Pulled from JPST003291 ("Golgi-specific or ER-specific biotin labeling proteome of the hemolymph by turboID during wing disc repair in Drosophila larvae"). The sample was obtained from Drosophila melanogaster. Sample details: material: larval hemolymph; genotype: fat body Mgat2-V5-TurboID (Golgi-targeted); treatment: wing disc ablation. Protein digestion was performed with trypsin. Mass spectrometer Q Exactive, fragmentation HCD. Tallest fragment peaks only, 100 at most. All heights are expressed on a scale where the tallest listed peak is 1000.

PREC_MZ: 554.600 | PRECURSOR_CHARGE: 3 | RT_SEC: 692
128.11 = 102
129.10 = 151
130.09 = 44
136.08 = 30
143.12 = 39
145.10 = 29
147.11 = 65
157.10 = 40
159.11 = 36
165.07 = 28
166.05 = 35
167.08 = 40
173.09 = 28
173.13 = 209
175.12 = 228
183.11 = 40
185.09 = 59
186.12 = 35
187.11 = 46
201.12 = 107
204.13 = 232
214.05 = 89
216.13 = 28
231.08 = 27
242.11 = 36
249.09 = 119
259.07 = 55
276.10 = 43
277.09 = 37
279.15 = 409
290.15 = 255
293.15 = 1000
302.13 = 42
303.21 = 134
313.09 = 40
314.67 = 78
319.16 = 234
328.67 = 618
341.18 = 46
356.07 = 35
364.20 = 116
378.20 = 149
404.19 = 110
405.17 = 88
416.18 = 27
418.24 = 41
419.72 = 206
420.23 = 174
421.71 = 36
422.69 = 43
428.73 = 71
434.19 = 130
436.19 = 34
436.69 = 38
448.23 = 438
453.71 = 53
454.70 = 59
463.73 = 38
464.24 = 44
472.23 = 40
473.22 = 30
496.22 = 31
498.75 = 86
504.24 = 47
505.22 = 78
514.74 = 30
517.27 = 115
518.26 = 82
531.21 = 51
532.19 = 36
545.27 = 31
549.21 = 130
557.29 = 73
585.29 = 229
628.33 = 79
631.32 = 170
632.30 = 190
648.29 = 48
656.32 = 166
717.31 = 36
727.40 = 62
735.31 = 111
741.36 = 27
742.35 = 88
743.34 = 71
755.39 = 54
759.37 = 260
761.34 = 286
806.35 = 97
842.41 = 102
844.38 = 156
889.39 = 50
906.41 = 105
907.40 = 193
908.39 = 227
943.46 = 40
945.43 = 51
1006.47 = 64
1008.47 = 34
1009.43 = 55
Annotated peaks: 129.10 [y1-H2O]; 130.09 [y1-NH3]; 136.08 [imm(Y)]; 145.10 [internal-TA-CO]; 147.11 [y1]; 173.09 [internal-TA]; 173.13 [internal-VT-CO]; 183.11 [internal-VT-H2O]; 186.12 [y2-H2O]; 187.11 [y2-NH3]; 201.12 [internal-VT]; 204.13 [y2]; 293.15 [b5^2]; 302.13 [y3-NH3]; 319.16 [y3]; 328.67 [b6^2]; 378.20 [b7^2]; 416.18 [y4-H2O]; 419.72 [b8-H2O^2]; 428.73 [b8^2]; 434.19 [y4]; 448.23 [b4]; 498.75 [b10-H2O^2]; 531.21 [y5-H2O]; 532.19 [y5-NH3]; 549.21 [y5]; 557.29 [b11^2]; 585.29 [b5]; 628.33 [a6]; 648.29 [y6]; 656.32 [b6]; 717.31 [y7-H2O]; 727.40 [a7]; 735.31 [y7]; 755.39 [b7]; 806.35 [y8]; 889.39 [y9-H2O]; 907.40 [y9]; 1006.47 [y10]
Peptide call: RAGYHAVTASVDDN[Deamidated]GK, 0.99
Mods: deamidation on N14
Molecular formula: C69H108N22O26
Theoretical neutral mass: 1660.7805 Da
Intensity explained: 51%
Cleavages seen: 12 of 15
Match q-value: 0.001
Observed mass: 1660.778 Da